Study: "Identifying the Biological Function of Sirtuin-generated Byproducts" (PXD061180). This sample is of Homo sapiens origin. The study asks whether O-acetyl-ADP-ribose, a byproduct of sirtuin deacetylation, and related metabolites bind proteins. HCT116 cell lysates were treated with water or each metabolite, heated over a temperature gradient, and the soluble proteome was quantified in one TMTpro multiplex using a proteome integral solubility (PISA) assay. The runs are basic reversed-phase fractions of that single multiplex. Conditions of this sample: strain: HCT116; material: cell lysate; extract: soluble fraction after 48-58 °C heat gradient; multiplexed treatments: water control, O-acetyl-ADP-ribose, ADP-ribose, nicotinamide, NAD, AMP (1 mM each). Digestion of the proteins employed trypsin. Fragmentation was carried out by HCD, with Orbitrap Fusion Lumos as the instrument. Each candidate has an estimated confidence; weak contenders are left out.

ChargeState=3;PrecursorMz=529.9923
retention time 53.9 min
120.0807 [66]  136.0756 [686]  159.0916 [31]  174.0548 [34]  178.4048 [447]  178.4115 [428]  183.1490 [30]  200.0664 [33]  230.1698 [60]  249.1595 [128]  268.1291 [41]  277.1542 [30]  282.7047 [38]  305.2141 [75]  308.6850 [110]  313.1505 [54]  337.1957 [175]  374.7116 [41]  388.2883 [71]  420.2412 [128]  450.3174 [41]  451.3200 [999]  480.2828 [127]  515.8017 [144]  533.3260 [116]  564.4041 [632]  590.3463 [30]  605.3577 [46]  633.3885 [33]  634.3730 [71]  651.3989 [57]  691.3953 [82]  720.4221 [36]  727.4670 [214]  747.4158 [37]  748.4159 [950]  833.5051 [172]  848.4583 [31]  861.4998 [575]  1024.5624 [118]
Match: (tmtpro)-DITGGLYLK(tmtpro), 99%
Elemental formula: C61[13C]14H124N12[15N]4O20
Theoretical neutral mass: 1586.9529 Da
Precursor mass error: +1.4 ppm
Share of listed intensity explained: 70%
Cleavages seen: 8 of 8
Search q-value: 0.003
Species: Homo sapiens
Order not fixed by the main ion series: none
Peak annotations: 451.3200 y1; 748.4159 b5; 136.0756 imm. Y; 564.4041 y2; 861.4998 b6; 727.4670 y3; 833.5051 a6; 249.1595 internal LY-CO; 420.2412 b1; 1024.5624 b7; 533.3260 b2; 691.3953 b4; 305.2141 cleaved tag; 634.3730 b3; 282.7047 y2²⁺; 720.4221 a5; 277.1542 internal LY